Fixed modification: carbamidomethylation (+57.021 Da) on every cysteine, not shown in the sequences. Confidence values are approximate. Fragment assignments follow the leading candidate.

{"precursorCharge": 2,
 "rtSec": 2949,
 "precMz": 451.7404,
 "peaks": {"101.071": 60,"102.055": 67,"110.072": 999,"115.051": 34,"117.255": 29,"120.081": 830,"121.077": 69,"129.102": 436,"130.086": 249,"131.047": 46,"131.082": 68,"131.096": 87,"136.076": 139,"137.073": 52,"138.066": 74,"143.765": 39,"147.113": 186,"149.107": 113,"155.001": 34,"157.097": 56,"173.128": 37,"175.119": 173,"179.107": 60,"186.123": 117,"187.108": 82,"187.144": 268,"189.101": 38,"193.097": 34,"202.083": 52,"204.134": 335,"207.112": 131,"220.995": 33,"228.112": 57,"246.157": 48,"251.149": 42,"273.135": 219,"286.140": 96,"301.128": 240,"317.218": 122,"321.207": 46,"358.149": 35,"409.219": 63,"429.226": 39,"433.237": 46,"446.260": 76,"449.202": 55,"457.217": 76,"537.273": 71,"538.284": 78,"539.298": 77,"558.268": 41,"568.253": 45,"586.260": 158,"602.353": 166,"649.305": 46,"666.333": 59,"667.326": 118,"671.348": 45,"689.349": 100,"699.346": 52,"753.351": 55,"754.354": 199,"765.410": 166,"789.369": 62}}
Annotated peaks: 147.11 y1 +K | 204.13 y2 +G | 317.22 y3 +I | 446.26 y4 +E | 602.35 y6 +GV | 765.41 y7 +Y | 301.13 b2 +HY | 358.15 b3 +G | 457.22 b4 +V | 586.26 b5 +E | 699.35 b6 +I | 129.10 y1-H2O | 130.09 y1-NH3 | 186.12 y2-H2O | 187.11 y2-NH3 | 568.25 b5-H2O | 273.14 a2 | 429.23 a4 | 558.27 a5 | 671.35 a6 | 157.10 int(GV) | 286.14 int(GVE) | 449.20 int(YGVE) | 102.06 imm. E | 110.07 imm. H | 136.08 imm. Y
Likeliest peptide: HYGVEIGK
Assignment confidence: firm
Next best: none in contention
Molecular formula: C41H63N11O12; Theoretical neutral mass: 901.4658 Da; Error: +0.5 ppm; Bonds covered: 7 of 7; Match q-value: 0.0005; Peptide ends: one end was not made by the enzyme; Order not shown by the fragments: none

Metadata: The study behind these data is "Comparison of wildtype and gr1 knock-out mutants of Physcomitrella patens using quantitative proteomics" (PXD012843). The material is from Physcomitrium patens. Sample details: material: protonema; treatment: low light; mixed genotypes: wild type background (plastid roGFP2 sensor line) and gr1 knockout. The protease here was trypsin. Instrument: Q Exactive, HCD.